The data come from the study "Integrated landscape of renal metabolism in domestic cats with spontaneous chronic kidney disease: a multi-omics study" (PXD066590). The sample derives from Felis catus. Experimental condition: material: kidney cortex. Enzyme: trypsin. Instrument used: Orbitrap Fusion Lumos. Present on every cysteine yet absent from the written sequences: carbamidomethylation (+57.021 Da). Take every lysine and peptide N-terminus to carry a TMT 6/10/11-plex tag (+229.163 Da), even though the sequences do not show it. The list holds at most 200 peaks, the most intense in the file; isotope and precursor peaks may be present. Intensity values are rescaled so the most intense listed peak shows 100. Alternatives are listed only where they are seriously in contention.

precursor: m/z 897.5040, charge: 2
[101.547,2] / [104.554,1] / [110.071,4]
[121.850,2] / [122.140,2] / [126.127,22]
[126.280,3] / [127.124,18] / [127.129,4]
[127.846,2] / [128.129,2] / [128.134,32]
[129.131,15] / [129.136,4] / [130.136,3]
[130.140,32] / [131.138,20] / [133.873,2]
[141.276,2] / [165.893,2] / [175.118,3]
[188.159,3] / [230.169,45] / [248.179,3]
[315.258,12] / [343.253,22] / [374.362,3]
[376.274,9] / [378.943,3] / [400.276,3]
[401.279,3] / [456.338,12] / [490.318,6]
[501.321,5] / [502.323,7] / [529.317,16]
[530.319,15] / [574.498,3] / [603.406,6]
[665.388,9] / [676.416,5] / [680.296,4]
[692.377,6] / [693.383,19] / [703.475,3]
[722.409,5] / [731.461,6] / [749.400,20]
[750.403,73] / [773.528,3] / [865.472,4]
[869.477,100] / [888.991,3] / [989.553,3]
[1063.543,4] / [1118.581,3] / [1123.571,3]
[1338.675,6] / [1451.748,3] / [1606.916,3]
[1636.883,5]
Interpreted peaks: 376.274 is y1 +K; 490.318 is y2 +N; 676.416 is y4 +SV; 1063.543 is y7 +EEE; 1338.675 is y9 +FQ; 1451.748 is y10 +I; 343.253 is b1 +L; 456.338 is b2 +I; 603.406 is b3 +F; 731.461 is b4 +Q; 989.553 is b6 +EE; 1118.581 is b7 +E; 315.258 is a1; 888.991 is precursor-NH3 2+; 230.169 is cleaved tag; 126.127 is reporter ion; 127.124 is reporter ion; 127.129 is reporter ion; 128.129 is reporter ion; 128.134 is reporter ion; 129.131 is reporter ion; 129.136 is reporter ion; 130.136 is reporter ion; 130.140 is reporter ion; 131.138 is reporter ion
Best hit: LIFQEEESVNK (confidence 0.99)
Chemical formula: C75[13C]8H134N16[15N]2O25
Monoisotopic mass: 1792.9977 Da
Precursor error: -2.3 ppm
Cleavages seen: 8 of 10
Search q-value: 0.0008
Protein: LPS responsive beige-like anchor protein (LRBA, A0ABI7YHW0)
Position in protein: 1150-1160
Organism: Felis catus
Precursor neutral mass: 1792.993 Da
Stretches of unproven order: S8-V9